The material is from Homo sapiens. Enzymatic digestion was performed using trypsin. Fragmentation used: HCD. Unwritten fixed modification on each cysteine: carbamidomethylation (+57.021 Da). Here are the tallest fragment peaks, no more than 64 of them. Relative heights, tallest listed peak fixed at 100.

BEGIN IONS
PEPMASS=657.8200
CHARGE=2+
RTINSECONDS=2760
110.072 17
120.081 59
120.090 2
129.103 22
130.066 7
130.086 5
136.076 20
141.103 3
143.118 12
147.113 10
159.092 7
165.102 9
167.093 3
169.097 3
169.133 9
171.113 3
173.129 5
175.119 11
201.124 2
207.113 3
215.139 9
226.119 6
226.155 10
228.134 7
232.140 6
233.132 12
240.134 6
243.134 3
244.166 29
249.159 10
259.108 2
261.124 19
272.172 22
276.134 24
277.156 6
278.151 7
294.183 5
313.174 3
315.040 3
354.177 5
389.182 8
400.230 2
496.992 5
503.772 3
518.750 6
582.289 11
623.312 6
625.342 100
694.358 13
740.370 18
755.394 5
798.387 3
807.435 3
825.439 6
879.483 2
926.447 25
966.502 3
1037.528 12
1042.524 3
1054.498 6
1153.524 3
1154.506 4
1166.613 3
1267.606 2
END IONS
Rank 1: (ac)-AFQWDPQQPR [90%]
Modifications: acetylation on the N-terminus
Elemental formula: C60H83N17O17
Theoretical neutral mass: 1313.6153 Da
Protein's organism: Homo sapiens
Residues whose order the peaks leave open: A1-F2, P6-Q7
Peak labels:
175.119 → y(1)
272.172 → y(2)
400.230 → y(3)
625.342 → y(5)
313.174 → y(5)++
740.370 → y(6)
926.447 → y(7)
1054.498 → y(8)
261.124 → b(2)
389.182 → b(3)
518.750 → y(8)-H2O++
233.132 → a(2)
226.119 → internal PQ
276.134 → internal FQ
354.177 → internal PQQ
120.081 → immonium F
159.092 → immonium W